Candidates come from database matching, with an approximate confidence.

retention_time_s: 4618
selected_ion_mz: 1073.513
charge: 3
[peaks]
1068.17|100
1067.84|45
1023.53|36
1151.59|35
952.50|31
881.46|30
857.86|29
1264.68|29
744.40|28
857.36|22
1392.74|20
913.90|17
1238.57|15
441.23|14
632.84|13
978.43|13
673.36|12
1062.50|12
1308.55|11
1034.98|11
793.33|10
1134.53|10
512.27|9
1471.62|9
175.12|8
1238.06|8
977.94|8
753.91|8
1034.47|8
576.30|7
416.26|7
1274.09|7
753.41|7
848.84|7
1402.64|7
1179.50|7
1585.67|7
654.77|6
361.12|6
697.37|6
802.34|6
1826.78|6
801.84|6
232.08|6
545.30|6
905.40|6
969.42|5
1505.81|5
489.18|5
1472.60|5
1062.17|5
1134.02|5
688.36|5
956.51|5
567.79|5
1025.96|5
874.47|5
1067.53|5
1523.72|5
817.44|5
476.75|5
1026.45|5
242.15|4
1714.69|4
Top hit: C(+57.02)AEQFC(+57.02)RLNEYNQLQLQAAHAQEQIR - firm
Molecular formula: C135H212N44O44S2
Calculated monoisotopic mass: 3217.5145 Da
Explained intensity: 89%
Cleavages seen: 19 of 25
Protein match: Alpha-S1-casein (CSN1S1, P47710)
Organism: Homo sapiens
Measured neutral mass: 3217.517 Da
Marked peaks:
| m/z | ion |
|---|---|
| 175.12 | y1 |
| 232.08 | b2 |
| 242.15 | QL internal |
| 361.12 | b3 |
| 416.26 | y3 |
| 441.23 | y7++ |
| 476.75 | y8++ |
| 489.18 | b4 |
| 512.27 | y9++ |
| 545.30 | y4 |
| 567.79 | y10-NH3++ |
| 576.30 | y10++ |
| 632.84 | y11++ |
| 654.77 | b10++ |
| 673.36 | y5 |
| 688.36 | y12-NH3++ |
| 744.40 | y6 |
| 753.41 | y13++ |
| 753.91 | y13++ 13C |
| 793.33 | b12++ |
| 817.44 | y14++ |
| 848.84 | b13-NH3++ |
| 857.36 | b13++ |
| 857.86 | b13++ 13C |
| 874.47 | y15++ |
| 881.46 | y7 |
| 905.40 | b14-NH3++ |
| 913.90 | b14++ |
| 952.50 | y8 |
| 969.42 | b15-NH3++ |
| 977.94 | b15++ |
| 1023.53 | y9 |
| 1025.96 | b16-NH3++ |
| 1034.47 | b16++ |
| 1034.98 | b16++ 13C |
| 1067.84 | precursor-NH3+++ |
| 1068.17 | precursor-NH3+++ 13C |
| 1134.02 | b18++ |
| 1134.53 | b18++ 13C |
| 1151.59 | y10 |
| 1179.50 | b9 |
| 1238.06 | b20++ |
| 1238.57 | b20++ 13C |
| 1264.68 | y11 |
| 1308.55 | b10 |
| 1392.74 | y12 |
| 1471.62 | b11 |
| 1505.81 | y13 |
| 1585.67 | b12 |
| 1826.78 | b14 |

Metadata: Organism: Homo sapiens. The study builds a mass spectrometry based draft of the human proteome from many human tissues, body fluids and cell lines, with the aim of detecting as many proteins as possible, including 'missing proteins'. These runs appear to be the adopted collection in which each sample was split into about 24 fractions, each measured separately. Cleavage enzyme: trypsin. The method of fragmentation was HCD.